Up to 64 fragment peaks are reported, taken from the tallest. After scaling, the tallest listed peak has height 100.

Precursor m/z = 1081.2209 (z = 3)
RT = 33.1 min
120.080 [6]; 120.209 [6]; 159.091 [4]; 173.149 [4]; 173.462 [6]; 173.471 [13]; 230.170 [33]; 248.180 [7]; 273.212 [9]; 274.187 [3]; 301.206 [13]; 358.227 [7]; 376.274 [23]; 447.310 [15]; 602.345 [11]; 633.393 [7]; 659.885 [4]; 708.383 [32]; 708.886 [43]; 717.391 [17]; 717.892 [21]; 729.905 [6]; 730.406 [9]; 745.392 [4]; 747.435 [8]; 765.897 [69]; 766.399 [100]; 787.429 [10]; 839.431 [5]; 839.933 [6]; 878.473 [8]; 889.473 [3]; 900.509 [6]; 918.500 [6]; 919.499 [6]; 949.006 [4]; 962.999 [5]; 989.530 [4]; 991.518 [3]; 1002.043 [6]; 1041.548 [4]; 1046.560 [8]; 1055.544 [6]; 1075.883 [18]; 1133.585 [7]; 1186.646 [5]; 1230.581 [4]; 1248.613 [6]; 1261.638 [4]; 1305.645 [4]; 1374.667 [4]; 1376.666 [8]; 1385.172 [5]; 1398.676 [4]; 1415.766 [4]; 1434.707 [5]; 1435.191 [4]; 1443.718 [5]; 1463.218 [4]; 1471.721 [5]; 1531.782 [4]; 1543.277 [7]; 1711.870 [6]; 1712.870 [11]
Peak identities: 376.274 (y1), 447.310 (y2), 633.393 (y3), 747.435 (y4), 918.500 (y6), 989.530 (y7), 1046.560 (y8), 1133.585 (y9), 1261.638 (y10), 1711.870 (y14), 301.206 (b1), 358.227 (b2), 602.345 (b4), 787.429 (b6), 900.509 (b7), 1415.766 (b11), 708.383 (b11^2+), 765.897 (b12^2+), 839.431 (b13^2+), 730.406 (y4-17), 1385.172 (y23-18^2+), 1186.646 (b9-17), 273.212 (a1), 120.080 (immonium F), 159.091 (immonium W), 230.170 (cleaved tag), 708.886 (b11^2+ 13C), 766.399 (b12^2+ 13C), 839.933 (b13^2+ 13C), 919.499 (y6 13C), 1712.870 (y14 13C)
Possible identities:
* (+229.16)-AGPFGQLFRPDN(+0.98)FVFGQSGAGNNWAK(+229.16) - firm, 99%
Mods: a TMT 6/10/11-plex tag on the N-terminus, deamidation on N12 and a TMT 6/10/11-plex tag on K26; Theoretical neutral mass: 3240.6511 Da; Share of listed intensity explained: 69%; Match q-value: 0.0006; Protein: Tubulin beta chain (CTHT_0041050, G0SA54); Species: Chaetomium thermophilum; Neutral mass: 3240.641 Da; Residues whose order the peaks leave open: P3-F4, G5-Q6, F8-D11, V14-G16, G21-N22

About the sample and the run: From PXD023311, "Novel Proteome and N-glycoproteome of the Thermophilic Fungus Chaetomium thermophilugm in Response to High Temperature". Species sampled: Thermochaetoides thermophila. Sample details: strain: CGMCC 3.17990; material: mycelium; medium: CCM medium; time: 3 days growth; temperature: 30, 50 and 55 °C mixed in one TMT set; fraction: 8. Digestion was done with trypsin. Which instrument and fragmentation? Q Exactive Plus and HCD.